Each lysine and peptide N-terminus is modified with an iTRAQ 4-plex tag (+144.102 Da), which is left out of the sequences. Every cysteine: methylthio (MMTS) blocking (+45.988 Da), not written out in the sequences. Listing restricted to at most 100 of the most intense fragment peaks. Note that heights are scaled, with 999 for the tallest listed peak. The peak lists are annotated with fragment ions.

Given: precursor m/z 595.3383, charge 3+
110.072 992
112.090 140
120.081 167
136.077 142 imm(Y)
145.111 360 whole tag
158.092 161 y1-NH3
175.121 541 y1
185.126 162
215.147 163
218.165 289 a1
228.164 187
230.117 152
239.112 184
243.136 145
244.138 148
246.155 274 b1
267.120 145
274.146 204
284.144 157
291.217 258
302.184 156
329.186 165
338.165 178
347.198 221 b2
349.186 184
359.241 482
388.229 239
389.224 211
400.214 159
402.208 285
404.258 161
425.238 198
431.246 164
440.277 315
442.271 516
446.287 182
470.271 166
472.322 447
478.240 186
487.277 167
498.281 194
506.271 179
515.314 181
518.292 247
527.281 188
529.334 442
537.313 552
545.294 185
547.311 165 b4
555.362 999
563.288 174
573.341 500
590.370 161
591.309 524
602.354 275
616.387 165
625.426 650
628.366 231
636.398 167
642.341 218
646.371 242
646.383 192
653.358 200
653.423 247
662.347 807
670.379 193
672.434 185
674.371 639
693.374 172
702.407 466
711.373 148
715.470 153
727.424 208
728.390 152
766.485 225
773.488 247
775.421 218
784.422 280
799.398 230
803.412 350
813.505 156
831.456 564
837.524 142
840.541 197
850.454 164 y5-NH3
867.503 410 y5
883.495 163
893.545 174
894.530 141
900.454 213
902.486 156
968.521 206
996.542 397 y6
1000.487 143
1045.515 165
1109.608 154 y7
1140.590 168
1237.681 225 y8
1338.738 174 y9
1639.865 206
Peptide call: TTVTQIEAYWKR (confidence 90%)
Modifications: only the fixed ones | Elemental formula: C76[13C]6H130N20[15N]2O22 | Calculated mass: 1782.9872 Da | Mass error: +3.3 ppm | Backbone bonds with an ion: 8 of 11 | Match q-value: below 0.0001 | Taxon: Acidithiobacillus ferrooxidans | Measured neutral mass: 1782.993 Da

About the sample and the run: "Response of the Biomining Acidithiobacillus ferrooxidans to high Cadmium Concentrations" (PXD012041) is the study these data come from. Sample origin: Acidithiobacillus ferrooxidans ATCC 53993. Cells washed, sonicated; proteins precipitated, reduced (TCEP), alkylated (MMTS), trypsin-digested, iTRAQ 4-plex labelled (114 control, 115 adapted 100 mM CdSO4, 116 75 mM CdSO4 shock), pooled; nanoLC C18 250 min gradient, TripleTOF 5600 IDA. Sample details: strain: ATCC 53993; material: cells; itraq mix: control (114), adapted to 100 mM CdSO4 (115), 60 min shock in 75 mM CdSO4 (116). Digest: trypsin. Data were collected on TripleTOF 5600.